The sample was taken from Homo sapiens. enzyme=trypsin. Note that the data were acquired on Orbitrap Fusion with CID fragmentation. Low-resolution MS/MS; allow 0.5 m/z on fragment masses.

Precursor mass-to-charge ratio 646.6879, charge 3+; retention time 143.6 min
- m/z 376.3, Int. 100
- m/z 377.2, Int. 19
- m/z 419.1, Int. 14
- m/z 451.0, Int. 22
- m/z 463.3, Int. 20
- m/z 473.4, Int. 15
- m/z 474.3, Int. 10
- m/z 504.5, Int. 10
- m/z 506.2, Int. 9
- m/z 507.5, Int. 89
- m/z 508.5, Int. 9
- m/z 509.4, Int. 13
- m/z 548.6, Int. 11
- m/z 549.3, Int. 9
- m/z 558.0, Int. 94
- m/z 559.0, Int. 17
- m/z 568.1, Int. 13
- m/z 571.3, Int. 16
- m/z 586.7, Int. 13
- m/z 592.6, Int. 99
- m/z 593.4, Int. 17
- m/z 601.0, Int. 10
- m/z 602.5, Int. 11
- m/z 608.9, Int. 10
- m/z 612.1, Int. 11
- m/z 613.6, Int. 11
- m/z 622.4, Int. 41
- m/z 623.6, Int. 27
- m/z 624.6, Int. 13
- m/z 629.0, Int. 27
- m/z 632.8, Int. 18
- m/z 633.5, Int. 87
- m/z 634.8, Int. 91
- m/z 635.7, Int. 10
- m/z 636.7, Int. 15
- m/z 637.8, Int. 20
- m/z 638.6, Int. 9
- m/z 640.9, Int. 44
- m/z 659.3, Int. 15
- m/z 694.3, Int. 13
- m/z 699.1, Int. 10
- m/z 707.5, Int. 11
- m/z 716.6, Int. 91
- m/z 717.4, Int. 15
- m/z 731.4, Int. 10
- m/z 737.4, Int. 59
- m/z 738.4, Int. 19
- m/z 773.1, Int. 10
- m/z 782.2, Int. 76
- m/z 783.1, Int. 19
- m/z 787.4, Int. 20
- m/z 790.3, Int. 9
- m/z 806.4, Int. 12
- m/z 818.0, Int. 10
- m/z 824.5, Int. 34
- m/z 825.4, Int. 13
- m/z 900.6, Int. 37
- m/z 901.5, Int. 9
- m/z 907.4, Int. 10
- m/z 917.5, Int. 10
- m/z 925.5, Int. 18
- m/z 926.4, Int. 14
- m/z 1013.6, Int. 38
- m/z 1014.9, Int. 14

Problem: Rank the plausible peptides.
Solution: [+229.1629]-DIISELLTSDDMK[+229.1629] - almost certain, 99%

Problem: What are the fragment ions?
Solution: [(376.3, "y1"), (377.2, "y1 isotope"), (451.0, "b6 2+"), (463.3, "y6 2+"), (507.5, "b7 2+ or y2"), (558.0, "b8 2+"), (592.6, "b9-H2O 2+"), (622.4, "y3"), (716.6, "b11 2+"), (737.4, "y4"), (738.4, "y4 isotope"), (782.2, "b12 2+"), (806.4, "y5-H2O"), (824.5, "y5"), (825.4, "y5 isotope"), (900.6, "b6"), (901.5, "b6 isotope"), (925.5, "y6"), (1013.6, "b7")]

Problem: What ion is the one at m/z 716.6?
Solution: m/z 716.6: b11 2+, the first 11 residues (DIISELLTSDD), charge 2+.

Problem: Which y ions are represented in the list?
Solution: y1, y3, y4, y5 and y6.

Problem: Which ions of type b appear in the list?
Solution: b6, b7, b8, b11 and b12.

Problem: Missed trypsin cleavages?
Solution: None were missed.